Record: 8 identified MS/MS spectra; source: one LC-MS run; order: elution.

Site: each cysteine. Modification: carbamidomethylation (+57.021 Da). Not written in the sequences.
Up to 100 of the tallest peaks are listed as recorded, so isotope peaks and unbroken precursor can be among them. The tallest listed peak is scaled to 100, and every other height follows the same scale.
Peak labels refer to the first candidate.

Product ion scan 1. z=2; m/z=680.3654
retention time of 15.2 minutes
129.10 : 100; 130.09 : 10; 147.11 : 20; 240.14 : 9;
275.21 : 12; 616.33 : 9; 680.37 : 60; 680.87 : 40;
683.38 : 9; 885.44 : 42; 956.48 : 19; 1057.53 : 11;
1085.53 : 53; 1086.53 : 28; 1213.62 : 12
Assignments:
147.11 y1+
275.21 y2+
683.38 b6+
885.44 b8+
956.48 b9+
1085.53 b10+
1213.62 b11+
129.10 y1-H2O+
130.09 y1-NH3+
1057.53 a10+
680.37 precursor++
680.87 precursor++ iso1
1086.53 b10+ iso1
Peptide: AINRLDSDAEKK
Assignment confidence: 0.90
Alternative assignments: none
Matched intensity: 96%
Taxon: Dreissena polymorpha
Measured neutral mass: 1358.716 Da
Order taken from the database: A1-D6, S7-D8

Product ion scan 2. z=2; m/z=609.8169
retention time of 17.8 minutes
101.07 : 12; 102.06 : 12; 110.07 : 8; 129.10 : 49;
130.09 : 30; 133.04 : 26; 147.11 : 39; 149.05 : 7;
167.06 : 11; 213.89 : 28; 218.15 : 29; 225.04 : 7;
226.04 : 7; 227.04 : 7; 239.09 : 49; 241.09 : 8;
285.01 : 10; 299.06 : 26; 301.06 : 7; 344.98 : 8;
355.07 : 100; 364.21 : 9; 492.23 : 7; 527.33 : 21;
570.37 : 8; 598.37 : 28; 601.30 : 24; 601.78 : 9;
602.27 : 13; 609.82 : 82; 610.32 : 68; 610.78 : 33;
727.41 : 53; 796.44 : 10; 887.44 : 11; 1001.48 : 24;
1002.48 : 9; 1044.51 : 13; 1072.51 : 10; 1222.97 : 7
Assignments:
147.11 y1+
218.15 y2+
492.23 y4+
527.33 b5+
598.37 b6+
727.41 b7+
364.21 b7++
887.44 b8+
1001.48 b9+
1072.51 b10+
129.10 y1-H2O+
130.09 y1-NH3+
1044.51 y10-H2O+
570.37 a6+
601.30 precursor-NH3++
609.82 precursor++
102.06 immonium E
133.04 immonium C(cam)
610.32 precursor++ iso1
Peptide: RLSAVAECNAK
Assignment confidence: 0.99
Alternative assignments: none
Matched intensity: 59%
Measured neutral mass: 1217.619 Da
Order taken from the database: R1-V5

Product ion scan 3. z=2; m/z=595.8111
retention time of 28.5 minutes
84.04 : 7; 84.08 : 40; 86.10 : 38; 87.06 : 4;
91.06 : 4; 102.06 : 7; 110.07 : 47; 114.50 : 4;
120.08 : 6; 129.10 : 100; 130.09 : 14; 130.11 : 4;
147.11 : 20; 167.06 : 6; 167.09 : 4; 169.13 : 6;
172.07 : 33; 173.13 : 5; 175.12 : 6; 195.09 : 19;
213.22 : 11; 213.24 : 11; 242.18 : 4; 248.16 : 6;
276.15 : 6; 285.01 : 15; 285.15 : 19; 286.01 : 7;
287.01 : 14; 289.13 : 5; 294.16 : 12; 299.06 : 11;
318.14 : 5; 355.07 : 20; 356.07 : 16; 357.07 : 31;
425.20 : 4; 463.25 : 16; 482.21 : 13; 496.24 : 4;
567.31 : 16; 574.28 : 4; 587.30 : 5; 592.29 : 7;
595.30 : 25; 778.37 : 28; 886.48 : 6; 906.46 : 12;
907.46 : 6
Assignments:
147.11 y1+
248.16 y2+
463.25 y4+
592.29 y5+
778.37 y6+
906.46 y7+
172.07 b2+
285.15 b3+
129.10 y1-H2O+
130.09 y1-NH3+
574.28 y5-H2O+
87.06 a1+
587.30 precursor-NH3++
84.04 immonium E-H2O
84.08 immonium K-NH3
86.10 immonium L/I
102.06 immonium E
130.11 y1-H2O+ iso1
907.46 y7+ iso1
Peptide: NGLKWETNTK
Assignment confidence: 0.99
Alternative assignments: none
Matched intensity: 52%
Taxon: Dreissena polymorpha
Measured neutral mass: 1189.608 Da
Order taken from the database: N1-G2, T7-N8

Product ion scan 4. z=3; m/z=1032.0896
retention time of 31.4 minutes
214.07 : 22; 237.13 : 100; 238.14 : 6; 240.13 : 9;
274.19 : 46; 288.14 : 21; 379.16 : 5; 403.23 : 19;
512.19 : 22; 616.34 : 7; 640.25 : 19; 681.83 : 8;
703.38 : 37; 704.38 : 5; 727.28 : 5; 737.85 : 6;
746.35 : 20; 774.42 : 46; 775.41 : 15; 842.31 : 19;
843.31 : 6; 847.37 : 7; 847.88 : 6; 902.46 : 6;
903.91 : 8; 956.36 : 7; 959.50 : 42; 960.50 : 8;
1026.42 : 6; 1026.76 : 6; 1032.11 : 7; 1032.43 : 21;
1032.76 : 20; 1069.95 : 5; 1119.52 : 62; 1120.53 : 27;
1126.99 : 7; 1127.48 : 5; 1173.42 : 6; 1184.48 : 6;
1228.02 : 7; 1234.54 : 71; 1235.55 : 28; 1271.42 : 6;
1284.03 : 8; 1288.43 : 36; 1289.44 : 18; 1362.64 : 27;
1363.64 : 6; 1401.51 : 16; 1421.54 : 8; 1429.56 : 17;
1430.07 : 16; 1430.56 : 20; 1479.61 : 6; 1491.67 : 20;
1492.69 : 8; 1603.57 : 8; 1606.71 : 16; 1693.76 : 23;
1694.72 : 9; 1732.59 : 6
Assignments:
274.19 y2+
403.23 y3+
616.34 y5+
703.38 y6+
774.42 y7+
902.46 y8+
959.50 y9+
1119.52 y10+
1234.54 y11+
1362.64 y12+
681.83 y12++
1491.67 y13+
746.35 y13++
1606.71 y14+
1693.76 y15+
847.37 y15++
903.91 y16++
1069.95 y19++
1126.99 y20++
1184.48 y21++
1228.02 y22++
1429.56 y25++
237.13 b2+
512.19 b4+
640.25 b5+
727.28 b6+
842.31 b7+
956.36 b8+
1173.42 b10+
1288.43 b11+
1401.51 b12+
1603.57 b14+
1732.59 b15+
737.85 y13-NH3++
379.16 b3-H2O+
1271.42 b11-NH3+
1026.42 precursor-NH3+++
238.14 b2+ iso1
704.38 y6+ iso1
843.31 b7+ iso1
960.50 y9+ iso1
1026.76 precursor-NH3+++ iso1
1120.53 y10+ iso1
1235.55 y11+ iso1
1289.44 b11+ iso1
1363.64 y12+ iso1
1430.07 y25++ iso1
1430.56 y25++ iso2
1492.69 y13+ iso1
Peptide: HVCDQSDNCGDLSDEKDCGQASNVEVR
Assignment confidence: 0.99
Alternative assignments: none
Matched intensity: 86%
Taxon: Dreissena polymorpha
Measured neutral mass: 3093.247 Da
Order taken from the database: H1-V2, C3-D4, C9-G10, N23-V24, V26-R27

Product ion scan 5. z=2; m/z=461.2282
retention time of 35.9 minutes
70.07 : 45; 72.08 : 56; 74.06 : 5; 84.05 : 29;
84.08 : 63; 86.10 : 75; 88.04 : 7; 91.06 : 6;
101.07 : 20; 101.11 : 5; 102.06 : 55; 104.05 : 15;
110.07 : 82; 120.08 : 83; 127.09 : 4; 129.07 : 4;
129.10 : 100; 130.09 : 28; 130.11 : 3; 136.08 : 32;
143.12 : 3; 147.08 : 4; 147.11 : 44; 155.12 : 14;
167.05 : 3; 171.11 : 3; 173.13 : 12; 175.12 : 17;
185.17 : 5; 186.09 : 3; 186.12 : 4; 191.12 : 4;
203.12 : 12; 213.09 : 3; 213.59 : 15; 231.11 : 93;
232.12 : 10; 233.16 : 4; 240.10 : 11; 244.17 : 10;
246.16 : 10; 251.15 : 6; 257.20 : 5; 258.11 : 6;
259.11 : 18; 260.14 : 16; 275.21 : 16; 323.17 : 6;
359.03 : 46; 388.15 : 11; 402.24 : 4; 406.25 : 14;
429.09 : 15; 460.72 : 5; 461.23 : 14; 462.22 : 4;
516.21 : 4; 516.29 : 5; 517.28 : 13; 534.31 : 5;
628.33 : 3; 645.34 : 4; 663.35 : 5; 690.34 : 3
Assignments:
147.11 y1+
275.21 y2+
406.25 y3+
534.31 y4+
663.35 y5+
259.11 b2+
388.15 b3+
516.21 b4+
129.10 y1-H2O+
130.09 y1-NH3+
257.20 y2-H2O+
516.29 y4-H2O+
517.28 y4-NH3+
645.34 y5-H2O+
323.17 y5-H2O++
84.05 a1+
231.11 a2+
461.23 precursor++
84.08 immonium K-NH3
101.07 immonium Q
101.11 immonium K
102.06 immonium E
104.05 immonium M
120.08 immonium F
130.11 y1-H2O+ iso1
232.12 a2+ iso1
Peptide: [Gln->pyro-Glu]-QFEQMKK
Assignment confidence: 0.99
Alternative assignments: none
Matched intensity: 54%
Taxon: Dreissena polymorpha
Measured neutral mass: 920.442 Da
Order taken from the database: Q1-F2

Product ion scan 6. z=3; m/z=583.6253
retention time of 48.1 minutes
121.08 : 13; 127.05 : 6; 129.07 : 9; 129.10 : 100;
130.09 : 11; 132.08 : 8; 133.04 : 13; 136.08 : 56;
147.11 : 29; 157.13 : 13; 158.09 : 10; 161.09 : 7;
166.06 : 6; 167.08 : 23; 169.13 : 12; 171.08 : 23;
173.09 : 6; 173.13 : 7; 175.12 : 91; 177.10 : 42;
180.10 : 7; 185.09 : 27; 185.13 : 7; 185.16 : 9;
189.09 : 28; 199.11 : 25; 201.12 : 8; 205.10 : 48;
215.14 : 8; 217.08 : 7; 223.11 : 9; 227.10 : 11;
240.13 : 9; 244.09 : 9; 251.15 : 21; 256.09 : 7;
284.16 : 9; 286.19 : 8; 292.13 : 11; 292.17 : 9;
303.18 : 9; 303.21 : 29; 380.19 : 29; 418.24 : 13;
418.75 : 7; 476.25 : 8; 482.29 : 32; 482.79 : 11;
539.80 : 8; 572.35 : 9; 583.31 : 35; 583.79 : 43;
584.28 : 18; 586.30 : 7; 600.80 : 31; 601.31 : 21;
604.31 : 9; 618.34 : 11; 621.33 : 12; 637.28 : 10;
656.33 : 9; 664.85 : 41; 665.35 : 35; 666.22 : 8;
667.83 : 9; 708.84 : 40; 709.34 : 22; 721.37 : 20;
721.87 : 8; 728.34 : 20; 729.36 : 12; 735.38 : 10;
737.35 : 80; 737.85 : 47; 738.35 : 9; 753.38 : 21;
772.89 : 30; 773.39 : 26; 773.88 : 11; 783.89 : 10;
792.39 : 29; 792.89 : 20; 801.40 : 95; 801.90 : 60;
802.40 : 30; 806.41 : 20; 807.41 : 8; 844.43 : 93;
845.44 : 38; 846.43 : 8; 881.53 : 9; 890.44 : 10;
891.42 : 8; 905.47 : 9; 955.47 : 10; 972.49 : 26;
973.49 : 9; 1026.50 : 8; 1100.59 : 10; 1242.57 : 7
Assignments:
147.11 y1+
303.21 y2+
418.24 y3+
482.29 y7++
539.80 y8++
621.33 y9++
664.85 y10++
772.89 y12++
801.40 y13++
205.10 b2+
292.13 b3+
129.10 y1-H2O+
130.09 y1-NH3+
286.19 y2-NH3+
656.33 y10-NH3++
792.39 y13-H2O++
177.10 a2+
136.08 immonium Y
482.79 y7++ iso1
665.35 y10++ iso1
773.39 y12++ iso1
792.89 y13-H2O++ iso1
801.90 y13++ iso1
802.40 y13++ iso2
Peptide: FGSESYDIYRLDRK
Assignment confidence: 0.99
Alternative assignments: none
Matched intensity: 38%
Taxon: Dreissena polymorpha
Measured neutral mass: 1747.854 Da
Order taken from the database: I8-L11

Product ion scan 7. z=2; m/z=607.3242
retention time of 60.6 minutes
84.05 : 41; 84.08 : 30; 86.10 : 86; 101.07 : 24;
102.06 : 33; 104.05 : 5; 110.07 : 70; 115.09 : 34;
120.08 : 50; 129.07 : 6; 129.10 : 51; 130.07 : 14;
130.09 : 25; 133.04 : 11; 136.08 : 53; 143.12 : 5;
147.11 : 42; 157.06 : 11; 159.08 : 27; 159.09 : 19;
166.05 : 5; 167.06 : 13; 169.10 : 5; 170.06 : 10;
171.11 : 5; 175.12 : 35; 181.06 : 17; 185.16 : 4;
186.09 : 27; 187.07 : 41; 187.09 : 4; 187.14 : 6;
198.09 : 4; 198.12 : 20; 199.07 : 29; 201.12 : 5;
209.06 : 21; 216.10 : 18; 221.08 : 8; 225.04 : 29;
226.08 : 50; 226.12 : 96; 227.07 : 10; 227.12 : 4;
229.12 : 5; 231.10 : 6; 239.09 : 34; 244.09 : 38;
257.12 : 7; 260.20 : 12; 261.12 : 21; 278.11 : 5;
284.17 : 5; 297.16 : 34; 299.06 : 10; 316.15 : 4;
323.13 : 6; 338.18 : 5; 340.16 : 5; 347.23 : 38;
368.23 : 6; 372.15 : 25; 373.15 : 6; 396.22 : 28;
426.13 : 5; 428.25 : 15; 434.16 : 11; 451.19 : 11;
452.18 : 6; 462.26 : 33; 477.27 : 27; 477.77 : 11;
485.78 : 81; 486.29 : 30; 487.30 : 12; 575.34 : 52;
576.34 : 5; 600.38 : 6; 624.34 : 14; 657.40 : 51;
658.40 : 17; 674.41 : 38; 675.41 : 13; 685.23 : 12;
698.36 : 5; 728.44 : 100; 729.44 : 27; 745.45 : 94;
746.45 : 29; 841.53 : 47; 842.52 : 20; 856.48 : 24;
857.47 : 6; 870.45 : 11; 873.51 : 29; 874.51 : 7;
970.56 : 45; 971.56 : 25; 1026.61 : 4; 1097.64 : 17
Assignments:
147.11 y1+
260.20 y2+
347.23 y3+
462.26 y4+
575.34 y5+
674.41 y6+
745.45 y7+
873.51 y8+
970.56 y9+
485.78 y9++
244.09 b2+
129.10 y1-H2O+
130.09 y1-NH3+
856.48 y8-NH3+
428.25 y8-H2O++
477.27 y9-NH3++
226.08 b2-H2O+
227.07 b2-NH3+
323.13 b3-H2O+
451.19 b4-H2O+
452.18 b4-NH3+
102.06 a1+
216.10 a2+
297.16 int(PQA)
316.15 int(IDS)
396.22 int(PQAV)
624.34 int(PQAVID)
84.05 immonium E-H2O
84.08 immonium K-NH3
86.10 immonium L/I
101.07 immonium Q
477.77 y9-NH3++ iso1
486.29 y9++ iso1
576.34 y5+ iso1
746.45 y7+ iso1
874.51 y8+ iso1
971.56 y9+ iso1
Peptide: ENPQAVIDSLK
Assignment confidence: 0.99
Alternative assignments: none
Matched intensity: 49%
Taxon: Dreissena polymorpha
Measured neutral mass: 1212.634 Da
Order taken from the database: E1-N2

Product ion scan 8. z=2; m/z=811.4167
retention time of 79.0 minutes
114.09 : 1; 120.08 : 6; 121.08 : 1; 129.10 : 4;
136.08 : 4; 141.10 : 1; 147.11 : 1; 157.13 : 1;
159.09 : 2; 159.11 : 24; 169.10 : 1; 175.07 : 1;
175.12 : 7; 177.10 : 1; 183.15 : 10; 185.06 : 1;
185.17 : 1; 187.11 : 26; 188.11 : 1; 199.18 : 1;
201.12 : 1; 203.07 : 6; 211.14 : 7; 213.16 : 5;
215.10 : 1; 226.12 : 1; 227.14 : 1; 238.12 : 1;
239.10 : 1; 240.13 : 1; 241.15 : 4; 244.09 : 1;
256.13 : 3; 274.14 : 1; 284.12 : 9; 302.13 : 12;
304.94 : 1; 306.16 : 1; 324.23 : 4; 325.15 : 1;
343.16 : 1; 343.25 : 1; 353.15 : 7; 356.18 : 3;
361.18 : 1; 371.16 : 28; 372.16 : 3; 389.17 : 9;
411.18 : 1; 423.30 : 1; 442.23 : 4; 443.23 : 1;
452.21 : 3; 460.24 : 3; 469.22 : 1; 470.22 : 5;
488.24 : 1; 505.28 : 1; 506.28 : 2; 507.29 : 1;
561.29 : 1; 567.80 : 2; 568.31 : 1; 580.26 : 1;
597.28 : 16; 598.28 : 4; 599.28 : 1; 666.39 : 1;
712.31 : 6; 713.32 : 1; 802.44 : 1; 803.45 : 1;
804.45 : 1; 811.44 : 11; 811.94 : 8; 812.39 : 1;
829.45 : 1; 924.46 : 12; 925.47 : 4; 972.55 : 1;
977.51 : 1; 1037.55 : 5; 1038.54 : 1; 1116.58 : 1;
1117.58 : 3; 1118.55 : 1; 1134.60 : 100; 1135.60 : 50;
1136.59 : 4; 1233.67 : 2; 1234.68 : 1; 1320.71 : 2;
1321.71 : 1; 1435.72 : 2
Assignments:
175.12 y1+
306.16 y2+
469.22 y3+
597.28 y4+
712.31 y5+
924.46 y7+
1037.55 y8+
1134.60 y9+
567.80 y9++
1233.67 y10+
1320.71 y11+
1435.72 y12+
187.11 b2+
302.13 b3+
389.17 b4+
488.24 b5+
580.26 y4-NH3+
1116.58 y9-H2O+
1117.58 y9-NH3+
169.10 b2-H2O+
284.12 b3-H2O+
371.16 b4-H2O+
470.22 b5-H2O+
159.11 a2+
274.14 a3+
460.24 a5+
175.07 int(DS-CO)
183.15 int(PI-CO)
185.06 int(DS-H2O)
185.17 int(LV-CO)
203.07 int(DS)
211.14 int(PI)
213.16 int(LV)
215.10 int(VD)
244.09 int(DQ)
324.23 int(PIL)
343.16 int(VDQ)
423.30 int(VPIL)
136.08 immonium Y
188.11 b2+ iso1
372.16 b4-H2O+ iso1
925.47 y7+ iso1
1135.60 y9+ iso1
1234.68 y10+ iso1
1321.71 y11+ iso1
Peptide: SVDSVPILVDQYMR
Assignment confidence: 0.99
Alternative assignments: none
Matched intensity: 80%
Taxon: Dreissena polymorpha
Measured neutral mass: 1620.819 Da
Order taken from the database: S1-V2, L8-V9

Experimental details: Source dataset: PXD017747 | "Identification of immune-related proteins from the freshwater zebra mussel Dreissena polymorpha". Sample from Dreissena polymorpha. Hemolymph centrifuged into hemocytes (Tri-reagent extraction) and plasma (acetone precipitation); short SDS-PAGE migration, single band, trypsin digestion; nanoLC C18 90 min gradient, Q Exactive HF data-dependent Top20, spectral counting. Proteolysis was carried out with trypsin. These spectra were measured on Q Exactive HF.